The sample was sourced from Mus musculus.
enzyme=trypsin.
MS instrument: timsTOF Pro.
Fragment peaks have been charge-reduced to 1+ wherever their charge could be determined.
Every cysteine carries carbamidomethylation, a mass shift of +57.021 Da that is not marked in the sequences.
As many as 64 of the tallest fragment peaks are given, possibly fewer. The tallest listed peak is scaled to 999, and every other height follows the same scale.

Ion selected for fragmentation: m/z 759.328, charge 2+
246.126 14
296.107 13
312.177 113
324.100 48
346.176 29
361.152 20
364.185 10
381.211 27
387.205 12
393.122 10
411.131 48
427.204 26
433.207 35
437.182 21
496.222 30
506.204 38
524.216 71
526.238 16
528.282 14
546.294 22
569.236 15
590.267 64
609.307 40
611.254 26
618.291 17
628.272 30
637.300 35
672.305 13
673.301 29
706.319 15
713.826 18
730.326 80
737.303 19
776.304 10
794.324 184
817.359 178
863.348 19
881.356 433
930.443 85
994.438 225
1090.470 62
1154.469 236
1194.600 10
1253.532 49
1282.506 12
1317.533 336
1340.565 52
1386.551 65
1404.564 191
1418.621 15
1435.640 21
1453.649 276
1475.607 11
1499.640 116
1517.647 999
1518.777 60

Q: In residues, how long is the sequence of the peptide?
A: Length: 12 residues.

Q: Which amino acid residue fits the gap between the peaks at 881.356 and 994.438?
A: That is a gap of 113.082, so it matches leucine or isoleucine (L/I) (residue mass 113.084).

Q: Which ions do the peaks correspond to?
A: internal-YC-CO (296.107); y2 (312.177); internal-YC (324.100); b3-H2O (346.176); internal-CLS (361.152); b3 (364.185); internal-SYC-H2O (393.122); internal-SYC (411.131); y3 (427.204); internal-YCL (437.182); a4 (496.222); b4-H2O (506.204); b4 (524.216); y4 (590.267); a5 (609.307); b5 (637.300); y5-CH4SO (673.301); b6-H2O (706.319); y6-CH4SO (730.326); y5 (737.303); y6 (794.324); y7-CH4SO (817.359); y7-H2O (863.348); y7 (881.356); y8-CH4SO (930.443); y8 (994.438); y9-CH4SO (1090.470); y9 (1154.469); y10-CH4SO (1253.532); y10 (1317.533); y11-CH4SO (1340.565); y11-H2O (1386.551); y11 (1404.564); precursor (1517.647)

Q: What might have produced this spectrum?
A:
1. LSYCLSGM(+15.99)YDHR - 99%